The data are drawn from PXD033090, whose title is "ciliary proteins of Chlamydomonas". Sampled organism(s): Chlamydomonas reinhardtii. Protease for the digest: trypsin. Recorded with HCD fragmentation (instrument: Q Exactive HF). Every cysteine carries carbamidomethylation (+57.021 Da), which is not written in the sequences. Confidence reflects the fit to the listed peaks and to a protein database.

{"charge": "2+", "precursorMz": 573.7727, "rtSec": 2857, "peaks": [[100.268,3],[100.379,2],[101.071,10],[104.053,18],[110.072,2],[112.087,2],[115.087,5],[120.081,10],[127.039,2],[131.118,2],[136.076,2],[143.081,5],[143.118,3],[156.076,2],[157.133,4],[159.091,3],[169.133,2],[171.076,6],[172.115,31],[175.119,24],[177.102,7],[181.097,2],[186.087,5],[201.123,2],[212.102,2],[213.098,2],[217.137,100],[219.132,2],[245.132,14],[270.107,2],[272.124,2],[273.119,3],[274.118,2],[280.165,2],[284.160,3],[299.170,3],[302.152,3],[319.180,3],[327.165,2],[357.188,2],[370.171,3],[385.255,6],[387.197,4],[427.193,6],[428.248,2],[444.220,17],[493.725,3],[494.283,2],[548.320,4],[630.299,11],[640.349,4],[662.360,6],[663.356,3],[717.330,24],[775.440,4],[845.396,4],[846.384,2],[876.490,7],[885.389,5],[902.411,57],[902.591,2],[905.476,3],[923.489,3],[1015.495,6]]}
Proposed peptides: {"MIGQSWGPDR": 0.99}
Chemical formula: C49H75N15O15S | Calculated monoisotopic mass: 1145.5288 Da | Neutral mass: 1145.531 Da
Labelled peaks:
mz,ion
175.119,y_1
387.197,y_3
444.220,y_4
630.299,y_5
717.330,y_6
845.396,y_7
902.411,y_8
1015.495,y_9
245.132,b_2
302.152,b_3
273.119,y_2-NH3
370.171,y_3-NH3
427.193,y_4-NH3
885.389,y_8-NH3
217.137,a_2
186.087,int(GQ)
270.107,int(GPD)
274.118,int(SW)
299.170,int(IGQ)
101.071,imm(Q)
104.053,imm(M)
112.087,imm(R-NH3)
159.091,imm(W)
Looks chimeric with: AAQTLNYPLR (2+), giving b_2 143.081, y_3 385.255, y_4 548.320, y_5 662.360, y_6 775.440, y_7 876.490